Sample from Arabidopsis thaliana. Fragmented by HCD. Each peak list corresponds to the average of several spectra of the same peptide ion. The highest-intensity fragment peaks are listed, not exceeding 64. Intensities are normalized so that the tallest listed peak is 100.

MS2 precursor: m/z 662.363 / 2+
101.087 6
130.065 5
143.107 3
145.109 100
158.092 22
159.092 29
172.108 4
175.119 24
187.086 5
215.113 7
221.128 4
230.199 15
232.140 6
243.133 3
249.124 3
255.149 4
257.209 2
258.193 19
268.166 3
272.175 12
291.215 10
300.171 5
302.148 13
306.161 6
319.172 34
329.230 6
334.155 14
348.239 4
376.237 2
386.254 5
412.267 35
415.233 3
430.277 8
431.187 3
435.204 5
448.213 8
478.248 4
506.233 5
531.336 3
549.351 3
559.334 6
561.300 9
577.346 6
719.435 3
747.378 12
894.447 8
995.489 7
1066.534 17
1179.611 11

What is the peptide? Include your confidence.
* (itraq4)-IATFWIESGR	99%

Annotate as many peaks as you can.
145.109 is whole tag, 158.092 is y1-NH3, 159.092 is W immonium, 175.119 is y1, 215.113 is y2-NH3, 221.128 is internal-TF-CO, 230.199 is a1, 232.140 is y2, 243.133 is internal-IE, 249.124 is internal-TF, 258.193 is b1, 272.175 is internal-WI-CO, 300.171 is internal-WI, 302.148 is y3-NH3, 306.161 is internal-FW-CO, 319.172 is y3, 329.230 is b2, 334.155 is internal-FW, 412.267 is b3-H2O, 430.277 is b3, 431.187 is y4-NH3, 435.204 is internal-TFW, 448.213 is y4, 506.233 is internal-ATFW, 549.351 is a4, 559.334 is b4-H2O, 561.300 is y5, 577.346 is b4, 747.378 is y6, 894.447 is y7, 995.489 is y8, 1066.534 is y9